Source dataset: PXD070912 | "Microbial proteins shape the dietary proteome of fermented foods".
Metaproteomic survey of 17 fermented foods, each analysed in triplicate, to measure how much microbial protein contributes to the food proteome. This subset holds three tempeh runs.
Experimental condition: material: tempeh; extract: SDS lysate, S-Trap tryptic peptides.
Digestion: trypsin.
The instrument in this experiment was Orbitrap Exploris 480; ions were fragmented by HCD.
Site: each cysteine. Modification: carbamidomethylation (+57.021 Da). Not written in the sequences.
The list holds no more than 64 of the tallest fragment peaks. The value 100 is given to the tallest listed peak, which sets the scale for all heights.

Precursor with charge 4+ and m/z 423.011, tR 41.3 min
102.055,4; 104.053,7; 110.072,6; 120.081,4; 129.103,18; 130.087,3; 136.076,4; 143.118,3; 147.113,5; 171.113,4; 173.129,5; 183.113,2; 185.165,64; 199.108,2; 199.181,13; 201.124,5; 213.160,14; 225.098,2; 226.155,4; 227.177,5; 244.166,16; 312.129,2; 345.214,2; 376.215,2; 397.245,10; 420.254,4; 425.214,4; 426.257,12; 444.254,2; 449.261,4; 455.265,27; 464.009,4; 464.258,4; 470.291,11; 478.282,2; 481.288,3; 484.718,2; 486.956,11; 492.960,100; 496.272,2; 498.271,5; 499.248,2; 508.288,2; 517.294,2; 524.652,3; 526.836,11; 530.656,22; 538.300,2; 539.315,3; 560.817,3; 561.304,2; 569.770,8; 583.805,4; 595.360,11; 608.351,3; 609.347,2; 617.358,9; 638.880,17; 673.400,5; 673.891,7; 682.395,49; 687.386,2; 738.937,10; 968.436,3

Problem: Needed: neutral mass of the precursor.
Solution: A neutral mass of 1688.015 Da follows from (m/z − 1.00728) × 4.

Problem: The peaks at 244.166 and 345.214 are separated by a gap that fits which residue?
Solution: A difference of 101.048 is observed; it matches threonine (T), residue mass 101.048.

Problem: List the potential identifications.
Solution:
- VILSSHLGRPKGVTPK 0.99

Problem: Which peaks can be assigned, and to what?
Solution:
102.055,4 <?>; 104.053,7 <?>; 110.072,6 <imm H>; 120.081,4 <?>; 129.103,18 <y1-H2O>; 130.087,3 <y1-NH3>; 136.076,4 <?>; 143.118,3 <internal LG-CO>; 147.113,5 <y1>; 171.113,4 <internal LG>; 173.129,5 <internal LS-CO>; 183.113,2 <internal LS-H2O>; 185.165,64 <a2>; 199.108,2 <internal TP>; 199.181,13 <internal IL-CO>; 201.124,5 <internal LS>; 213.160,14 <b2>; 225.098,2 <internal SH>; 226.155,4 <y2-H2O>; 227.177,5 <internal IL>; 244.166,16 <y2>; 312.129,2 <internal SSH>; 345.214,2 <y3>; 376.215,2 <?>; 397.245,10 <y11+++>; 420.254,4 <?>; 425.214,4 <internal LSSH>; 426.257,12 <y12+++>; 444.254,2 <?>; 449.261,4 <?>; 455.265,27 <y13+++>; 464.009,4 <?>; 464.258,4 <?>; 470.291,11 <y9++>; 478.282,2 <?>; 481.288,3 <?>; 484.718,2 <?>; 486.956,11 <?>; 492.960,100 <y14+++>; 496.272,2 <?>; 498.271,5 <?>; 499.248,2 <?>; 508.288,2 <?>; 517.294,2 <?>; 524.652,3 <?>; 526.836,11 <y10++>; 530.656,22 <y15+++>; 538.300,2 <?>; 539.315,3 <?>; 560.817,3 <?>; 561.304,2 <?>; 569.770,8 <?>; 583.805,4 <?>; 595.360,11 <y11++>; 608.351,3 <?>; 609.347,2 <?>; 617.358,9 <?>; 638.880,17 <y12++>; 673.400,5 <?>; 673.891,7 <?>; 682.395,49 <y13++>; 687.386,2 <?>; 738.937,10 <y14++>; 968.436,3 <?>

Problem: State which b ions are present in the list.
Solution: b2.